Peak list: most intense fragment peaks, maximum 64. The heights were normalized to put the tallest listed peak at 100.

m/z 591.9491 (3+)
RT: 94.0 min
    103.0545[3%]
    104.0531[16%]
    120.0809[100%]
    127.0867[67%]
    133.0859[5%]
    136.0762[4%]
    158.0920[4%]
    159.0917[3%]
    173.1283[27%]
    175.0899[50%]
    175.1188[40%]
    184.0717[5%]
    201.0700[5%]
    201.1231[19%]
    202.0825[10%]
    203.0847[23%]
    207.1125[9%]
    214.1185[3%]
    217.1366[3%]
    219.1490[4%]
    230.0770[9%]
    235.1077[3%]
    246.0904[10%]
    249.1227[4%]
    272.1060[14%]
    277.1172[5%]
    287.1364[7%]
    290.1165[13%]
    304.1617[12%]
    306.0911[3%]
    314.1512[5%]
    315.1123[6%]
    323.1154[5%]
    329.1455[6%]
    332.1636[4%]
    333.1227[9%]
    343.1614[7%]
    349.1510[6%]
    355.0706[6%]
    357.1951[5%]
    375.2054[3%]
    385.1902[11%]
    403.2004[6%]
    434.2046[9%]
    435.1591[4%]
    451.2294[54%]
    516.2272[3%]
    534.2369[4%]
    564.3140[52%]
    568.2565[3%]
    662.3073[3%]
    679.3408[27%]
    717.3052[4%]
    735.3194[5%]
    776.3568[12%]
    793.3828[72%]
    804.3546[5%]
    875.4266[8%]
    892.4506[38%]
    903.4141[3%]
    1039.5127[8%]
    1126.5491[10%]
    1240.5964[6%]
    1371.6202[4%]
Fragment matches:
imm. M	104.0531
imm. F	120.0809
y1-NH3	158.0920
int(SI-CO)	173.1283
a2	175.0899
y1	175.1188
int(NS-H2O)	184.0717
int(SI)	201.1231
int(NS)	202.0825
b2	203.0847
int(SF-CO)	207.1125
int(VN)	214.1185
int(ND)	230.0770
int(SF)	235.1077
int(MN)	246.0904
int(FE-CO)	249.1227
b3-H2O	272.1060
int(FE)	277.1172
y2-NH3	287.1364
b3	290.1165
y2	304.1617
int(MSI-H2O)	314.1512
int(MNS-H2O)	315.1123
int(VND)	329.1455
int(MSI)	332.1636
int(MNS)	333.1227
int(NDI)	343.1614
int(NSF)	349.1510
a4	375.2054
b4-H2O	385.1902
b4	403.2004
y3-NH3	434.2046
y3	451.2294
b5-H2O	516.2272
b5	534.2369
y4	564.3140
y5-NH3	662.3073
y5	679.3408
b7-H2O	717.3052
b7	735.3194
y6-NH3	776.3568
y6	793.3828
y7-NH3	875.4266
y7	892.4506
y8	1039.5127
y9	1126.5491
y10	1240.5964
Peptide call: AMSIMNSFVNDIFER
P(correct): 99%
Matched intensity: 85%
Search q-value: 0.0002
Species: Drosophila melanogaster
Precursor neutral mass: 1772.825 Da

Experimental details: Taxonomy: Drosophila melanogaster. Peptides were produced with trypsin as the protease. Measured on Q Exactive (HCD).